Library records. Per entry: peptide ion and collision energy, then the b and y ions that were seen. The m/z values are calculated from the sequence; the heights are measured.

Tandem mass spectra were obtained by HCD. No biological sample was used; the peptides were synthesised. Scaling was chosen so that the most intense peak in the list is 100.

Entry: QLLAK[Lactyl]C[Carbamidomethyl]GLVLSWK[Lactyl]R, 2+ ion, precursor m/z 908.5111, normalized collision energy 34
175.1190(54) y1
242.1499(55) b2
355.2340(42) b3
375.2350(15) y2
426.2711(13) b4
561.3143(17) y3
626.3872(8) b5
648.3464(60) y4
761.4304(57) y5
860.4988(54) y6
956.5234(48) b8
973.5829(18) y7
1030.6044(100) y8

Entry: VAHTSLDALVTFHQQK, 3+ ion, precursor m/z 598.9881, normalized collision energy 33
147.1128(48) y1
171.1128(9) b2
308.1717(25) b3
394.7061(18) y6++
398.2034(11) b8++
444.2403(13) y7++
540.2889(61) y4
687.3573(26) y5
724.3624(22) b7
788.4050(100) y6
795.3995(74) b8
887.4734(44) y7
908.4836(40) b9

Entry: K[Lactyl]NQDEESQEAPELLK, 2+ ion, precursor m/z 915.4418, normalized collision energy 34
147.1128(14) y1
260.1969(18) y2
315.1663(46) b2
373.2809(15) y3
443.2249(21) b3
502.3235(4) y4
558.2518(11) b4
599.3763(100) y5
670.4134(36) y6
687.2944(5) b5
799.4560(17) y7
816.3370(4) b6
903.3690(3) b7
927.5146(9) y8
1014.5466(34) y9
1143.5892(22) y10
1231.5073(3) b10
1272.6318(16) y11
1387.6587(24) y12
1515.7173(9) y13
1629.7603(5) y14

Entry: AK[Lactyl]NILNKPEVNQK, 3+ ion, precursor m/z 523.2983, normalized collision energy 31
138.0893(3) y2++
147.1128(38) y1
272.1605(54) b2
275.1714(6) y2
357.6927(17) y6++
386.2034(43) b3
389.2143(10) y3
421.7402(8) y7++
478.7616(3) y8++
488.2827(11) y4
499.2875(13) b4
535.3036(36) y9++
540.8060(1) b9++
590.3402(15) b10++
591.8457(19) y10++
612.3715(1) b5
617.3253(8) y5
647.3617(2) b11++
648.8671(57) y11++
714.3781(100) y6
748.9252(8) y12++
842.4730(9) y7
956.5160(11) y8
1069.6000(10) y9
1182.6841(1) y10

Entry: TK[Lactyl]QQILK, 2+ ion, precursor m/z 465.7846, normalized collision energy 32
147.1128(100) y1
260.1969(42) y2
302.1711(27) b2
373.2809(7) y3
430.2296(12) b3
501.3395(17) y4
558.2882(37) b4
629.3981(83) y5
671.3723(10) b5
784.4564(5) b6
829.5142(19) y6

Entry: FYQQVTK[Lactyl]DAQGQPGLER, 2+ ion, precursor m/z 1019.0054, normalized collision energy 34
175.1190(27) y1
304.1616(7) y2
311.1390(13) b2
417.2456(3) y3
439.1976(20) b3
474.2671(4) y4
567.2562(14) b4
571.3198(100) y5
666.3246(7) b5
699.3784(7) y6
756.3999(31) y7
867.4283(4) b15++
884.4584(18) y8
955.4955(49) y9
1070.5225(54) y10
1153.5524(2) b9
1270.6385(36) y11
1371.6863(79) y12
1470.7546(41) y13
1598.8132(16) y14
1726.8718(2) y15

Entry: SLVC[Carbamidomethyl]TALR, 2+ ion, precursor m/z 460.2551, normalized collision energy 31
175.1190(12) y1
201.1234(29) b2
288.2030(3) y2
300.1918(3) b3
310.6629(3) y5++
359.2401(3) y3
360.1971(4) y6++
460.2878(100) y4
561.2701(1) b5
620.3185(37) y5
719.3868(34) y6
745.3913(1) b7
832.4709(1) y7

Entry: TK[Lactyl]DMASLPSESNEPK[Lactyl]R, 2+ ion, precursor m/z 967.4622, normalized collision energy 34
175.1190(11) y1
302.1711(13) b2
417.1980(24) b3
472.2878(9) y3
548.2385(3) b4
706.3076(4) b6
802.4053(11) y6
1115.5327(100) y9
1228.6168(10) y10
1315.6488(20) y11
1386.6859(14) y12
1517.7264(6) y13
1632.7534(8) y14

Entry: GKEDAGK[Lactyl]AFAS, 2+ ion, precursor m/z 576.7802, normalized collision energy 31
106.0499(53) y1
177.0870(77) y2
186.1237(58) b2
315.1663(17) b3
324.1554(10) y3
362.1872(1) y7++
379.6876(24) b7++
395.1925(4) y4
415.2061(32) b8++
430.1932(19) b4
484.2220(2) y9++
488.7404(12) b9++
501.2303(20) b5
524.2589(6) b10++
595.3086(1) y5
652.3301(1) y6
758.3679(31) b7
829.4050(100) b8
976.4734(58) b9
1047.5105(8) b10

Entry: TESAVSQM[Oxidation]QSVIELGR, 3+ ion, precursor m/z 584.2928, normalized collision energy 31
175.1190(100) y1
231.0975(52) b2
232.1404(11) y2
294.1792(1) y5++
318.1296(13) b3
345.2245(28) y3
387.2294(1) y7++
389.1667(18) b4
474.2671(68) y4
488.2351(20) b5
524.7764(2) y9++
587.3511(66) y5
632.3217(3) y11++
686.4196(29) y6
717.3745(1) y13++
773.4516(30) y7
825.4118(4) y15++
901.5101(30) y8
1048.5455(7) y9
1065.4517(2) b10
1176.6041(5) y10
1263.6361(2) y11
1406.6467(1) b13

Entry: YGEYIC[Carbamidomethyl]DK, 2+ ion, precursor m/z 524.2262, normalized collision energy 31
147.1128(34) y1
221.0921(65) b2
262.1397(24) y2
350.1347(45) b3
422.1704(100) y3
513.1980(7) b4
535.2545(58) y4
626.2820(16) b5
698.3178(42) y5
827.3604(30) y6
884.3818(100) y7

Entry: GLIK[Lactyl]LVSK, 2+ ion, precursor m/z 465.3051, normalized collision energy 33
147.1128(21) y1
171.1128(28) b2
234.1448(65) y2
284.1969(10) b3
323.7103(1) y5++
333.2133(37) y3
380.2524(27) y6++
436.7944(2) y7++
446.2973(46) y4
484.3130(5) b4
597.3970(2) b5
646.4134(100) y5
759.4974(73) y6